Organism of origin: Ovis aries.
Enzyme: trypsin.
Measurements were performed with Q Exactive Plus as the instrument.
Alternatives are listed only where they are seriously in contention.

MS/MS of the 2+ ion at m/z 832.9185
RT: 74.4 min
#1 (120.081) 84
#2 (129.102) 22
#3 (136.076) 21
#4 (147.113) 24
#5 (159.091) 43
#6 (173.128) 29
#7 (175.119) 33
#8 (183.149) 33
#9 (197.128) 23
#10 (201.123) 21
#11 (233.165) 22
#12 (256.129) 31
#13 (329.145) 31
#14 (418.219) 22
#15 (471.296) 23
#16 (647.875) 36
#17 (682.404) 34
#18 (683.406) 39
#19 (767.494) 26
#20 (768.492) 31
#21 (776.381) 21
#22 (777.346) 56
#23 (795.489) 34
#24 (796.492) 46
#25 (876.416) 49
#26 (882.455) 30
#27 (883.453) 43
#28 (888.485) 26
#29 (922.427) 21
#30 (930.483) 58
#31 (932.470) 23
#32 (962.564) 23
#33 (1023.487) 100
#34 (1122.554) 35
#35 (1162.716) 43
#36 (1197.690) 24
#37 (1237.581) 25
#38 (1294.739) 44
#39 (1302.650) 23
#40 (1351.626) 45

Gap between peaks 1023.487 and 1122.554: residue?
The distance between the peaks is 99.067, which fits the residue mass of valine (V), 99.068.

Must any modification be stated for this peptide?
Modifications to report: none.

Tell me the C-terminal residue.
R, that is, arginine.

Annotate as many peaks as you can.
175.12 y1+; 418.22 y3+; 777.35 y6+; 876.42 y7+; 1023.49 y8+; 1122.55 y9+; 1237.58 y10+; 1351.63 y11+; 776.38 y13++; 888.49 b8+; 197.13 b2-H2O+; 173.13 TV-CO internal; 201.12 TV internal; 329.15 VND internal; 120.08 immonium F; 159.09 immonium W

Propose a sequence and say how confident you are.
LTVNDVFVTEEWGR, probability 0.99

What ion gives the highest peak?
m/z 1023.487, ion y8+, the last 8 residues (FVTEEWGR), charge 1+.

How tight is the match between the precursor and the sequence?
We calculate m/z 832.9176, so the error is +1.1 ppm.

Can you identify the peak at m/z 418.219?
The annotation at m/z 418.219 is y3+, which stands for the last 3 residues (WGR), charge 1+.

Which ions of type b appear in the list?
b8.